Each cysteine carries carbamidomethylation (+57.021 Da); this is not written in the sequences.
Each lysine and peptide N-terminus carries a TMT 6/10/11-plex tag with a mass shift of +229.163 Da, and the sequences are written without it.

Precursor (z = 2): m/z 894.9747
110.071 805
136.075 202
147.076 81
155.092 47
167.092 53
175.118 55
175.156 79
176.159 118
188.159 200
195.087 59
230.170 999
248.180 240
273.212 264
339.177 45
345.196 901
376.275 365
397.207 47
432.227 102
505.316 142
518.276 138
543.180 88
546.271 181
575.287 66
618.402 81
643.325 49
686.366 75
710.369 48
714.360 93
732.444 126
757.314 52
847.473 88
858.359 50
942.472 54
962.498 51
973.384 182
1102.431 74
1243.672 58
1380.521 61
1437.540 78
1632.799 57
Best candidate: N[+0.9840]SNPALN[+0.9840]DNLEK - 99%
Error: +2.3 ppm; Matched intensity: 54%; Backbone bonds with an ion: 11 of 11; Protein: Chloride intracellular channel protein 1 (CLIC1, O00299); Species: Homo sapiens; Residues the ladder does not order: none
Labelled peaks: 376.275 = y1, 505.316 = y2, 618.402 = y3, 732.444 = y4, 847.473 = y5, 962.498 = y6, 1243.672 = y9, 345.196 = b1, 432.227 = b2, 546.271 = b3, 643.325 = b4, 714.360 = b5, 942.472 = b7, 518.276 = a3, 686.366 = a5, 397.207 = internal-PALN[+0.9840], 230.170 = intact tag

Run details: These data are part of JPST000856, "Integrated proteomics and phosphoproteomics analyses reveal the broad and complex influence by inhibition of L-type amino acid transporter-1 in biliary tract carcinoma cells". The sample is from Homo sapiens. Conditions of this sample: strain: KKU-100; material: biliary tract cancer cells; extract: whole proteome. The enzyme used for digestion was trypsin. The experiment used Q Exactive as its mass spectrometer.